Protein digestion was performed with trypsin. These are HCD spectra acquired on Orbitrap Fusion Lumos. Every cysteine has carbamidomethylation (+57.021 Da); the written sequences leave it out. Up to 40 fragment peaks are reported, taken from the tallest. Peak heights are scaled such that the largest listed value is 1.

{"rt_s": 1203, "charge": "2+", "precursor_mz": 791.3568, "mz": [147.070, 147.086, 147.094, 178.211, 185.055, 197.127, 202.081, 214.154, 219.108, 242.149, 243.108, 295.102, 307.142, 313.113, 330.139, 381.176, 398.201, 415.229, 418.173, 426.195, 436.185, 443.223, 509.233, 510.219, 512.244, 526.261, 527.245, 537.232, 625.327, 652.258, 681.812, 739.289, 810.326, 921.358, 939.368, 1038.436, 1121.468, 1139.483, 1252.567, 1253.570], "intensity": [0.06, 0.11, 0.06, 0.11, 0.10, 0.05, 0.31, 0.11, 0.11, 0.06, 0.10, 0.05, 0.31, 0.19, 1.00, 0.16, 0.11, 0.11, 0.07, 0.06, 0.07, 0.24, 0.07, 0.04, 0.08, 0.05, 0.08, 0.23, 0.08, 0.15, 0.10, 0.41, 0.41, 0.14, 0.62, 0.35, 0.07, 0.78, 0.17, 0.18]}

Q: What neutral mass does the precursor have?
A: M = (m/z − 1.00728) × 2 = 1580.699 Da.

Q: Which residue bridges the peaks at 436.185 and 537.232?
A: The two peaks differ by 101.047; this matches threonine (T), residue mass 101.048.

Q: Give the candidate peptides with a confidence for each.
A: SNQITVEASDTECK
Estimated probability: 0.99

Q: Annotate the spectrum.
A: y2 (307.142), y3 (436.185), y4 (537.232), y5 (652.258), y6 (739.289), y7 (810.326), y8 (939.368), y9 (1038.436), y10 (1139.483), y11 (1252.567), b2 (202.081), b3 (330.139), b4 (443.223), y3-H2O (418.173), y8-H2O (921.358), y10-H2O (1121.468), y12-H2O^2+ (681.812), b2-NH3 (185.055), b3-NH3 (313.113), b4-NH3 (426.195), b5-H2O (526.261), b5-NH3 (527.245), b6-H2O (625.327), a4 (415.229), internal QI-CO (214.154), internal QI (242.149), internal NQ (243.108), y11 13C (1253.570)

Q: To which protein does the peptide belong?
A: UPF0409 lipoprotein (MSMEI_5270, I7FS93), residues 43 to 56.

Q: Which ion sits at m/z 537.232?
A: It is y4 at m/z 537.232: the last 4 residues (TECK), charge 1+.

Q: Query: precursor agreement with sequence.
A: Error +0.1 ppm vs. calculated m/z 791.3567.